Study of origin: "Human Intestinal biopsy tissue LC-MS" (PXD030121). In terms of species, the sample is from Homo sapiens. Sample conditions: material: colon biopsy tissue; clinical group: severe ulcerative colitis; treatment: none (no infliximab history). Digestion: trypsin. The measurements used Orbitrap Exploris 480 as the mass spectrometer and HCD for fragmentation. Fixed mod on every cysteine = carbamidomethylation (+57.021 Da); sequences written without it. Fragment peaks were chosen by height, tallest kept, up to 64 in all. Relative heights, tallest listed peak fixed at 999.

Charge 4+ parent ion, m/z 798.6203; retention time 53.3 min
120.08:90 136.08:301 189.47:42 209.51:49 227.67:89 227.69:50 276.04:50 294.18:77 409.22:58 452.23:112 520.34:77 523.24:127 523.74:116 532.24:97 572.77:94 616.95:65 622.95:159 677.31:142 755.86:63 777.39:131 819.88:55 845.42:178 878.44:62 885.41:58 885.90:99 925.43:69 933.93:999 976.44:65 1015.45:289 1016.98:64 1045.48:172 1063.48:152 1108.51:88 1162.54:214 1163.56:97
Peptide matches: {"LRPEDSFMSVYPMQTEHHQTPLDYNR": 0.90}
PTMs: none; Formula: C139H207N39O44S2; Mass error: -2.5 ppm; Intensity explained: 85%; Backbone bonds with an ion: 11 of 25; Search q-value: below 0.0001; Source protein: Cohesin subunit SA-2 (STAG2, Q8N3U4); Organism: Homo sapiens; Observed mass: 3190.452 Da; Order taken from the database: L1-F7, T15-Q19, P21-D23, Y24-R26
Peak assignments:
120.08 90 imm. F
136.08 301 imm. Y
189.47 42 ?
209.51 49 ?
227.67 89 ?
227.69 50 ?
276.04 50 ?
294.18 77 ?
409.22 58 ?
452.23 112 y3
520.34 77 ?
523.24 127 b9-H2O^2
523.74 116 b9-NH3^2
532.24 97 b9^2
572.77 94 b10-H2O^2
616.95 65 ?
622.95 159 y15^3
677.31 142 y16^3
755.86 63 y12^2
777.39 131 y6
819.88 55 y13^2
845.42 178 b7
878.44 62 y7
885.41 58 y14^2
885.90 99 y14^2+i
925.43 69 y15-NH3^2
933.93 999 y15^2
976.44 65 b8
1015.45 289 y16^2
1016.98 64 ?
1045.48 172 b9-H2O
1063.48 152 b9
1108.51 88 y18^2
1162.54 214 b10
1163.56 97 ?